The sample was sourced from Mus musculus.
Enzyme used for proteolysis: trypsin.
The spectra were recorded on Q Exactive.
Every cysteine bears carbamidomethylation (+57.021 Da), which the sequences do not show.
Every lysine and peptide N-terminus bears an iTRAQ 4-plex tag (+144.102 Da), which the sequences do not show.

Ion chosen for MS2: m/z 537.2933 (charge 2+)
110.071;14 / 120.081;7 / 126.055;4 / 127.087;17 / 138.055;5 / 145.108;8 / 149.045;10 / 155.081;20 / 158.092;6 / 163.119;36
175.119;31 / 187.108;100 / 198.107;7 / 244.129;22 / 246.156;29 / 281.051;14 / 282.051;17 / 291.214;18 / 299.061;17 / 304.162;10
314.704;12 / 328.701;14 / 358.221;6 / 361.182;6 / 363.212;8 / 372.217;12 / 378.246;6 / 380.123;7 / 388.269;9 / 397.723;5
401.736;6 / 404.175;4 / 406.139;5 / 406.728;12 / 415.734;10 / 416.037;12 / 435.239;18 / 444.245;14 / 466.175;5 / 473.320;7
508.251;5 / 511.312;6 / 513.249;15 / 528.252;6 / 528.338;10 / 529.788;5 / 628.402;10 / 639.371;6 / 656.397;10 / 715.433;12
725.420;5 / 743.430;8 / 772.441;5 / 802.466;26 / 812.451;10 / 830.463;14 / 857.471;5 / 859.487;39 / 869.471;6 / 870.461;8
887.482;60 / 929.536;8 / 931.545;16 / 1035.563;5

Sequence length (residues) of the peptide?
It has 9 residues.

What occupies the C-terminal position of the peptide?
Alanine, i.e. A.

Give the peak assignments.
187.108 [y2]; 244.129 [y3]; 528.338 [b3]; 656.397 [b4]; 328.701 [b4^2]; 743.430 [b5]; 372.217 [b5^2]; 830.463 [b6]; 415.734 [b6^2]; 887.482 [b7]; 444.245 [b7^2]; 511.312 [b3-NH3]; 639.371 [b4-NH3]; 725.420 [b5-H2O]; 363.212 [b5-H2O^2]; 812.451 [b6-H2O]; 406.728 [b6-H2O^2]; 869.471 [b7-H2O]; 870.461 [b7-NH3]; 435.239 [b7-H2O^2]; 628.402 [a4]; 715.433 [a5]; 802.466 [a6]; 859.487 [a7]; 127.087 [int(GP-CO)]; 155.081 [int(GP)]; 145.108 [intact tag]

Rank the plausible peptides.
RVQQSSGPA
Match confidence: 99%

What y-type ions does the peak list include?
y2 and y3.

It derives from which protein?
Mitochondrial import inner membrane translocase subunit Tim10 (Timm10, P62073), residues 82 to 90.

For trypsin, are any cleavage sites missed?
The sequence shows 1: after R1.